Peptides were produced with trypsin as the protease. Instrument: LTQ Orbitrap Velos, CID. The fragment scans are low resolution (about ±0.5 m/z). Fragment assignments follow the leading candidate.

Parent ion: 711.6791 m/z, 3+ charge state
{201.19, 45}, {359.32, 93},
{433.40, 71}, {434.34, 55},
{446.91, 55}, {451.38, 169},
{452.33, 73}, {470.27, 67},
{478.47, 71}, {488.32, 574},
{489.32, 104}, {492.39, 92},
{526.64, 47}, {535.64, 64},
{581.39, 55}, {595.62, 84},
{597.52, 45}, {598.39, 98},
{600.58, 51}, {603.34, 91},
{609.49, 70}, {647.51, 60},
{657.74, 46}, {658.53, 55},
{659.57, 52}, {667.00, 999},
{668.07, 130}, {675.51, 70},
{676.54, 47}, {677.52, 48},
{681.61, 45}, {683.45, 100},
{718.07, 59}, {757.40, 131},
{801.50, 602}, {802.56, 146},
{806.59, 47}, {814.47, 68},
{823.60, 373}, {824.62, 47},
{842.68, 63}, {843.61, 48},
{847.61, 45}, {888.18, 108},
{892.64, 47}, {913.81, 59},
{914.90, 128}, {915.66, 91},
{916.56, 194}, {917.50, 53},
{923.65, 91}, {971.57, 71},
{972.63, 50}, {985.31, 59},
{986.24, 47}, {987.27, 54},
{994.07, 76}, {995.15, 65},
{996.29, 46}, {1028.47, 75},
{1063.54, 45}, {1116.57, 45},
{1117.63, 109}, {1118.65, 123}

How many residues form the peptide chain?
It contains 16 residues.

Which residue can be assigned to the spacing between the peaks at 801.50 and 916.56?
gap=115.06; residue=aspartate (D); residue mass=115.03

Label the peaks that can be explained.
mz,ion
359.32,y3 +AIR
488.32,y4 +E
603.34,y5 +D
801.50,y7 +TP
916.56,y8 +D
1063.54,y9 +F
492.39,b6^2
609.49,b8^2 +SF
667.00,b9^2 +D
888.18,b13^2
923.65,b14^2 +A
683.45,y6-17
806.59,b5-17
823.60,b12^2 or b5
914.90,b14-18^2 or b14-17^2
489.32,y4 13C
802.56,y7 13C
917.50,y8 13C

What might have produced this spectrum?
[iTRAQ8plex]-GRGTFC[Carbamidomethyl]SFDTPDEAIR (very high)

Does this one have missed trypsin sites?
1 skipped, after R2.

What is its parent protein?
4-aminobutyrate aminotransferase, mitochondrial (Abat, P50554, Rattus norvegicus), residues 435 to 450.

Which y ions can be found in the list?
y3, y4, y5, y7, y8 and y9.

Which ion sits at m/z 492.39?
The identity of the m/z 492.39 peak is b6^2: the first 6 residues (GRGTFC), charge 2+.